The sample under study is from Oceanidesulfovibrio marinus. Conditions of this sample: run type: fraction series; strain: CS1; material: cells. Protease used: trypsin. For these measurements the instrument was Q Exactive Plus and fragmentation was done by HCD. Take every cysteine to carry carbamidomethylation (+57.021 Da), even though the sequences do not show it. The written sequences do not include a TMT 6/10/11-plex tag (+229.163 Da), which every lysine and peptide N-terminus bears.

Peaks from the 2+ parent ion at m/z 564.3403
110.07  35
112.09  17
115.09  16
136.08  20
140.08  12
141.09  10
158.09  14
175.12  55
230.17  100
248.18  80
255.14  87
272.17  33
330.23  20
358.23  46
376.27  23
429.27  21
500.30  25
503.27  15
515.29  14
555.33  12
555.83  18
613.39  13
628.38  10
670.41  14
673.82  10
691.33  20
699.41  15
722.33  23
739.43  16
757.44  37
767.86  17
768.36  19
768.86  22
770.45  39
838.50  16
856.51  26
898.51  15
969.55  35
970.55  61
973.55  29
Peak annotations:
y1 +R	175.12
y2 +P	272.17
y5 +GSV	515.29
y6 +L	628.38
y7 +A	699.41
y8 +A	770.45
b1 +Q	358.23
b2 +A	429.27
b3 +A	500.30
b4 +L	613.39
b5 +G	670.41
b6 +S	757.44
b7 +V	856.51
y1-NH3	158.09
y2-NH3	255.14
b6-H2O	739.43
b7-H2O	838.50
a1	330.23
prec-H2O 2+	555.33
prec-NH3 2+	555.83
Imm-R-NH3	112.09
whole tag	230.17
Assignment: QAALGSVPR [confident]
PTMs: only the fixed ones | Theoretical neutral mass: 1126.6661 Da | Precursor mass error: -0.1 ppm | Bonds covered: 8 of 8 | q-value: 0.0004 | Precursor neutral mass: 1126.666 Da | Residues the ladder does not order: none